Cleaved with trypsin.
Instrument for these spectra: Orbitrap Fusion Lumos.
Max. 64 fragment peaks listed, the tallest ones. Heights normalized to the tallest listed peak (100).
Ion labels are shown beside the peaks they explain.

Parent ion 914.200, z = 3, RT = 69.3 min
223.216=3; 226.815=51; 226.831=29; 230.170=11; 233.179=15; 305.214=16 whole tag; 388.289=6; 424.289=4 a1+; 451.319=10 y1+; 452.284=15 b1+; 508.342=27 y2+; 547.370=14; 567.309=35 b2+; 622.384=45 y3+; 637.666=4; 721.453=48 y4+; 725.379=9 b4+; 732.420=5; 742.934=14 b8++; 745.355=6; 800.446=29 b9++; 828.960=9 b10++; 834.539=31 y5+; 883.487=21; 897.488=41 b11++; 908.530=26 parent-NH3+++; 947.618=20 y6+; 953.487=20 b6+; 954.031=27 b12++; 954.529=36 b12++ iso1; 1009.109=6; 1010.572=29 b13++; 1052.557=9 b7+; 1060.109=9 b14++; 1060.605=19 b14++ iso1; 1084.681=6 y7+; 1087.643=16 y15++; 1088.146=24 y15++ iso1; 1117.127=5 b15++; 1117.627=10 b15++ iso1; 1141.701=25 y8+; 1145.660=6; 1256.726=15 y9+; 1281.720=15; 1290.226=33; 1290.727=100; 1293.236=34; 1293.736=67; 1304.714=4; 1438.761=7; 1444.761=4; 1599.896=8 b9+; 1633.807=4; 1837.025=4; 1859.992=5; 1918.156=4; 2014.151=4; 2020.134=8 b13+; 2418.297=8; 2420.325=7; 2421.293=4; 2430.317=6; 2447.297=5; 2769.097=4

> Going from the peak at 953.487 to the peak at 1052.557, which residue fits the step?
A gap of 99.070 fits valine (V), residue mass 99.068.

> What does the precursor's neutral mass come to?
Applying (m/z − 1.00728) × 3 yields 2739.578 Da.

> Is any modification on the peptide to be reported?
Yes. To report: a TMTpro tag on the N-terminus, a TMTpro tag on K8 and a TMTpro tag on K17.

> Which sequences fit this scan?
  (tmtpro)-FDGTVEVK(tmtpro)DGHLIVNGK(tmtpro): 99%

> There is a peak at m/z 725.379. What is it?
At m/z 725.379 the ion is b4+, which denotes the first 4 residues (FDGT), charge 1+.

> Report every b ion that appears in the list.
b1, b2, b4, b6, b7, b8, b9, b10, b11, b12, b13, b14 and b15.

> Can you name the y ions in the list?
y1, y2, y3, y4, y5, y6, y7, y8, y9 and y15.